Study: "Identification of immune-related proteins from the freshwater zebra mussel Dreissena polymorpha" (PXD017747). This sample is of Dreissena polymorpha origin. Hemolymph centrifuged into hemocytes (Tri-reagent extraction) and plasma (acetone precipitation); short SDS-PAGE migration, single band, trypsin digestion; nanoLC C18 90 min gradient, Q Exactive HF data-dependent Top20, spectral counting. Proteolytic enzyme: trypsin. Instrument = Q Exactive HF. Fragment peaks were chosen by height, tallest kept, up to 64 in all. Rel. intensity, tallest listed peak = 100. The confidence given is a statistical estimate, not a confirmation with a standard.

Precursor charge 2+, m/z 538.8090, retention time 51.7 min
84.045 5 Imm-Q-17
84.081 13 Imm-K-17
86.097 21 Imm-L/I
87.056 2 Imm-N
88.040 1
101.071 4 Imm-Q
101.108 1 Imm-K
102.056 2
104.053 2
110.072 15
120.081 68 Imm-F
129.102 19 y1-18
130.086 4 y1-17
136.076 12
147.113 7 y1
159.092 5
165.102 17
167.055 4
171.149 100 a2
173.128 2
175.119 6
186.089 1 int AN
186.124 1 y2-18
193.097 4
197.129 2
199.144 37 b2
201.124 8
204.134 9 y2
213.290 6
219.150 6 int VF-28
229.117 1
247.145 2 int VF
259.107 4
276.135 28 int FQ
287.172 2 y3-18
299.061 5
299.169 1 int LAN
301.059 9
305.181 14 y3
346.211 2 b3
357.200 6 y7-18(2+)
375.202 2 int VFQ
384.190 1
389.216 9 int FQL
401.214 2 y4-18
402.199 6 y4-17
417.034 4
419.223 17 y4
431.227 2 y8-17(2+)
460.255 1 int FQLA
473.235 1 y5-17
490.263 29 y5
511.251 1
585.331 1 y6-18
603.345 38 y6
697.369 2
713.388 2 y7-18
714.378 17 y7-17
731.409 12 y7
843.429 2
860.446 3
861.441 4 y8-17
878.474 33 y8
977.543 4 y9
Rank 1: VVFQLANTGK (99%)
PTMs: none
Formula: C49H81N13O14
Mass error: +0.8 ppm
Share of listed intensity explained: 82%
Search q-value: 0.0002
From protein: beta-N-acetylhexosaminidase (DPMN_001001, A0A9D4MGY9)
Location: 60-69
Precursor neutral mass: 1075.603 Da
Residues whose order the peaks leave open: none